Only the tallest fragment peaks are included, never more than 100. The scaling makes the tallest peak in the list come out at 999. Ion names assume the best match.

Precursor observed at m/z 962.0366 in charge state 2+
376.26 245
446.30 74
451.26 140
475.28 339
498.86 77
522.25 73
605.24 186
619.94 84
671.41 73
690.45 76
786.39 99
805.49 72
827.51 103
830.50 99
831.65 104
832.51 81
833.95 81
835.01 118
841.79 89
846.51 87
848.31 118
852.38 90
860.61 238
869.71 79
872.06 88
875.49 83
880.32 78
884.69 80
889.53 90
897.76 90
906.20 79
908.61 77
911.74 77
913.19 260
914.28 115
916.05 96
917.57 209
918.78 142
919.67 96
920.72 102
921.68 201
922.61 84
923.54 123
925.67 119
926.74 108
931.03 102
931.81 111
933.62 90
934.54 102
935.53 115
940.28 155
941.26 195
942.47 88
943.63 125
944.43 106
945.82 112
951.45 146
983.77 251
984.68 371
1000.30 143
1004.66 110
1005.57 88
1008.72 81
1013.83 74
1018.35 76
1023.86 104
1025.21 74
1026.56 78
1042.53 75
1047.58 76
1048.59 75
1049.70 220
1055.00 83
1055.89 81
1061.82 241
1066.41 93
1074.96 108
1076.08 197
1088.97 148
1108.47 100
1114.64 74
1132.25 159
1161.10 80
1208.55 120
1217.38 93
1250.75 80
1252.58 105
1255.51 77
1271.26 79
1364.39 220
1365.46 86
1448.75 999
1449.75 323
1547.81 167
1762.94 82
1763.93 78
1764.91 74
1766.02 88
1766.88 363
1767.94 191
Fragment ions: 852.38 = y8, 951.45 = y9, 1066.41 = y10, 1252.58 = y11, 1448.75 = y13, 1547.81 = y14, 376.26 = b1, 475.28 = b2, 671.41 = b4, 934.54 = y9-NH3, 1449.75 = y13 13C
Putative IDs: {"[TMTpro]-AVPVWDVLASGYVSR": "very high, 99%"}
Chemical formula: C83[13C]7H140N20[15N]2O24; Calculated monoisotopic mass: 1922.0586 Da; Precursor mass error: +0.0 ppm; Bonds covered: 6 of 14; Order not shown by the fragments: P3-V4, L8-R15

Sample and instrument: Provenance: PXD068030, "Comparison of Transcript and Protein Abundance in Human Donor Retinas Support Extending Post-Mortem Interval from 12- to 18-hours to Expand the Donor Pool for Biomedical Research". Species sampled: Homo sapiens. The sample: material: retina (macular punch inferior to fovea); mixed in multiplex: post-mortem interval 12 h and 18 h, 7 donors; fraction: high pH fraction 32% acetonitrile. Proteins were cut into peptides with trypsin. Tandem mass spectra were obtained on Orbitrap Eclipse by means of CID fragmentation. Fragment m/z values are accurate only to about 0.5.